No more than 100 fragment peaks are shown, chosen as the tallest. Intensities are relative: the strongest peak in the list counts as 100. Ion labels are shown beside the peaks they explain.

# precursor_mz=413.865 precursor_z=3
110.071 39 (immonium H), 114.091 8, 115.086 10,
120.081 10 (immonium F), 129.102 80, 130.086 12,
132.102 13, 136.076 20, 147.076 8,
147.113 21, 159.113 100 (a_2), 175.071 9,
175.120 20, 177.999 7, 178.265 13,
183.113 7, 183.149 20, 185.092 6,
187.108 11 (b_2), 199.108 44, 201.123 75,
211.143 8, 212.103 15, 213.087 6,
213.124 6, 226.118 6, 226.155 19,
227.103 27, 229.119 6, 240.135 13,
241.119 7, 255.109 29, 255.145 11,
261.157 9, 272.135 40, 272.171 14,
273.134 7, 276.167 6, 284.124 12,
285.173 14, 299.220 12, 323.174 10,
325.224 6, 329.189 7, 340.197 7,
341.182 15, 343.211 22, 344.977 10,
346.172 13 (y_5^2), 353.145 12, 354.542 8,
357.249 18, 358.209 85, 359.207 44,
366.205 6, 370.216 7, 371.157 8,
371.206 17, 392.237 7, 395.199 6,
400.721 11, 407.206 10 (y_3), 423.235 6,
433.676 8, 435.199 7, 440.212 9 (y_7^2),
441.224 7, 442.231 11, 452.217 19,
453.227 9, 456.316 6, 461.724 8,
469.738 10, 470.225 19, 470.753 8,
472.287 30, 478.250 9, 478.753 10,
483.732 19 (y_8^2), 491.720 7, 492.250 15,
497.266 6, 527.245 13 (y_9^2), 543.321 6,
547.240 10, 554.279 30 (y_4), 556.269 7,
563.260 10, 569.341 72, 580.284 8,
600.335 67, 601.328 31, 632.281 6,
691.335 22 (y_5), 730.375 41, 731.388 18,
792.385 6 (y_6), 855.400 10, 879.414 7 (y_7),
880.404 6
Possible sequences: {"SVSSSTHFTRM": "near certain, 99%"}
Monoisotopic mass: 1238.5714 Da
Backbone bonds with an ion: 7 of 10
From protein: Mitogen-activated protein kinase kinase kinase 1 (MAP3K1, Q13233)
Residues: 842-852

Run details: The sample was obtained from Homo sapiens. The analysis was done without digesting the sample with a protease. These are HCD spectra.